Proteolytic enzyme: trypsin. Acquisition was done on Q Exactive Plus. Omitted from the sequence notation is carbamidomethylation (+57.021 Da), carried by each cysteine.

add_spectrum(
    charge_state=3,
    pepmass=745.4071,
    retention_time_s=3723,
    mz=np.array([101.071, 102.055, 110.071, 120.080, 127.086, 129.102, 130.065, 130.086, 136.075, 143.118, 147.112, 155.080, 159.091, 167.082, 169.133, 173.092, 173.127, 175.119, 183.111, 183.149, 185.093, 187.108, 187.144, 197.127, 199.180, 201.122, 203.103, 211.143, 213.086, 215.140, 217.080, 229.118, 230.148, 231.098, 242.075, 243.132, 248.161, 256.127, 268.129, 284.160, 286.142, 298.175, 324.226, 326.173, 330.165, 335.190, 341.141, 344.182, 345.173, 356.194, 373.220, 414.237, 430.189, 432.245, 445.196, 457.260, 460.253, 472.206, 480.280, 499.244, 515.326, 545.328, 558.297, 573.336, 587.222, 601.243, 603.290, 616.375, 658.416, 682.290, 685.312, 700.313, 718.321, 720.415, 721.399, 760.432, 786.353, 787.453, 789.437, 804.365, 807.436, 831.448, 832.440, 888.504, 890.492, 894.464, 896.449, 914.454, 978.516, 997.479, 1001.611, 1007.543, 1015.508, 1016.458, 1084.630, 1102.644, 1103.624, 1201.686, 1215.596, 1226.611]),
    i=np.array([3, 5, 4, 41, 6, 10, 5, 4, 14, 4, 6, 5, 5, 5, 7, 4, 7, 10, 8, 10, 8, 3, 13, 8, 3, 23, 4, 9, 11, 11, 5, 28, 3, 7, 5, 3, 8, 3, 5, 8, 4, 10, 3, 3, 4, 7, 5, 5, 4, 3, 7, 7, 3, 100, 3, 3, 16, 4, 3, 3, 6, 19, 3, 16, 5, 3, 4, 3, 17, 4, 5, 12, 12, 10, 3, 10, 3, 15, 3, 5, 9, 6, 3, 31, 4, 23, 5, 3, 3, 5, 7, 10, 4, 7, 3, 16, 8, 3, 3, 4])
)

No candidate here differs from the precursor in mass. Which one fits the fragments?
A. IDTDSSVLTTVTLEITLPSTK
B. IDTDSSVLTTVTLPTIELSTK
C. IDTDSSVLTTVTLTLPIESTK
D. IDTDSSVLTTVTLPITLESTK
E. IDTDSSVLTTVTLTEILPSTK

E = IDTDSSVLTTVTLTEILPSTK. b and y ion matches: 12 for A, 10 for B, 11 for C, 10 for D and 14 for E.

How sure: very high
Annotated peaks: y1 at 147.112; y2 at 248.161; y3 at 335.190; y4 at 432.245; y5 at 545.328; y6 at 658.416; y7 at 787.453; y8 at 888.504; y10 at 1102.644; y11 at 1201.686; b2 at 229.118; b3 at 330.165; b4 at 445.196; b7 at 718.321; y1-H2O at 129.102; y1-NH3 at 130.086; y2-H2O at 230.148; y4-H2O at 414.237; y10-H2O at 1084.630; b6-H2O at 601.243; b7-H2O at 700.313; b9-H2O at 914.454; b10-H2O at 1015.508; b12-H2O at 1215.596; a2 at 201.122; internal LPS at 298.175; internal ILP at 324.226; internal LTE-H2O at 326.173; internal LTE at 344.182; immonium E at 102.055